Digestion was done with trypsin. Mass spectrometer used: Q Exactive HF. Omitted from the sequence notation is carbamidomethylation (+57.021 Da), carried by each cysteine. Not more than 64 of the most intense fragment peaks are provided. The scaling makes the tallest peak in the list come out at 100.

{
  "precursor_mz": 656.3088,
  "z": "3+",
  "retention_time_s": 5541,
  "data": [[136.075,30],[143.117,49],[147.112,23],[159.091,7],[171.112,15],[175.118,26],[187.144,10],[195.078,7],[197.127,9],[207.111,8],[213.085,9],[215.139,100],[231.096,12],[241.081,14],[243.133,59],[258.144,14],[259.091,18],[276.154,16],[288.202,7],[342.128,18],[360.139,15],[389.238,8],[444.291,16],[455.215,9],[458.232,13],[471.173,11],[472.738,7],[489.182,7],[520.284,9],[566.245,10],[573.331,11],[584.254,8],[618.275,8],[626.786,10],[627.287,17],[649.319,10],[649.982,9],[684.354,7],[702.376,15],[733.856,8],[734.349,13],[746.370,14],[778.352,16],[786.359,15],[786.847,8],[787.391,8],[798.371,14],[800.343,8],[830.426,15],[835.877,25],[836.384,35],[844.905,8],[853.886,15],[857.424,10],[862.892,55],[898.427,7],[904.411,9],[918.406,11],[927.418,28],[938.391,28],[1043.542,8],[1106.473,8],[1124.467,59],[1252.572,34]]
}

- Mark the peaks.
  147.112  y1
276.154  y2
389.238  y3
649.319  y5
938.391  y7
1124.467  y8
1252.572  y9
626.786  y9(2+)
733.856  y11(2+)
798.371  y12(2+)
862.892  y13(2+)
927.418  y14(2+)
243.133  b2
258.144  y2-18
618.275  y9-17(2+)
853.886  y13-18(2+)
918.406  y14-18(2+)
584.254  b5-18
215.139  a2
213.085  int(ET-18)
231.096  int(ET)
241.081  int(EE-18)
259.091  int(EE)
342.128  int(EET-18)
360.139  int(EET)
489.182  int(EEET)
159.091  Imm-W

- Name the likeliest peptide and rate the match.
  1) LEEETIKWCEEMLEK - 99%

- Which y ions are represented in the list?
  y1, y2, y3, y5, y7, y8, y9, y11, y12, y13 and y14.

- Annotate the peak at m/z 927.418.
  The peak at m/z 927.418 is y14(2+): the last 14 residues (EEETIKWCEEMLEK), charge 2+.

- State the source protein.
  1,4-dihydroxy-2-naphthoyl-CoA synthase (menB, A0ABN3ZE98), residues 197 to 211.